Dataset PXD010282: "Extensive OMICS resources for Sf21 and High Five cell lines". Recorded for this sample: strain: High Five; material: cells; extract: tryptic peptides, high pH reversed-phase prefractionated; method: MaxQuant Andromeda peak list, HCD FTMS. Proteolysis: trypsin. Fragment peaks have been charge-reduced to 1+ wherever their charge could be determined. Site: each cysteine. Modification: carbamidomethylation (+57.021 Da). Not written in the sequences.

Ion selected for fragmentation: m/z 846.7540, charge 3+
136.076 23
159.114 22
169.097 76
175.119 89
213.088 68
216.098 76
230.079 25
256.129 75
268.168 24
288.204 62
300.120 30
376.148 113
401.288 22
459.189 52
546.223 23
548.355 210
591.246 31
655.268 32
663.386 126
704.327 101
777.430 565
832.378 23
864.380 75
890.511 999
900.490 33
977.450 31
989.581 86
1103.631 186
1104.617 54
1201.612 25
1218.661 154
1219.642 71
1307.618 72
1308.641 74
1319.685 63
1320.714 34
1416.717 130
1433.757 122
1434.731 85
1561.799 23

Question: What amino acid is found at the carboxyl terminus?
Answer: That is arginine (R).

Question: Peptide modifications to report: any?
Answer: No, none.

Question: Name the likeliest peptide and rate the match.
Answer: VSSPDYTNIQNTDNVLNDFLLR
Est. probability: 0.99

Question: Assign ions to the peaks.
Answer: 175.119 y1 | 288.204 y2 | 401.288 y3 | 548.355 y4 | 663.386 y5 | 777.430 y6 | 890.511 y7 | 989.581 y8 | 1103.631 y9 | 1218.661 y10 | 1319.685 y11 | 1433.757 y12 | 1561.799 y13 | 864.380 b8 | 977.450 b9 | 1201.612 y10-NH3 | 1416.717 y12-NH3 | 169.097 b2-H2O | 256.129 b3-H2O | 159.114 a2 | 213.088 int PD | 216.098 int TN | 230.079 int DN | 300.120 int SPD | 376.148 int PDY | 591.246 int PDYTN | 704.327 int PDYTNI | 136.076 Imm-Y

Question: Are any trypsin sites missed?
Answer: Count: 0.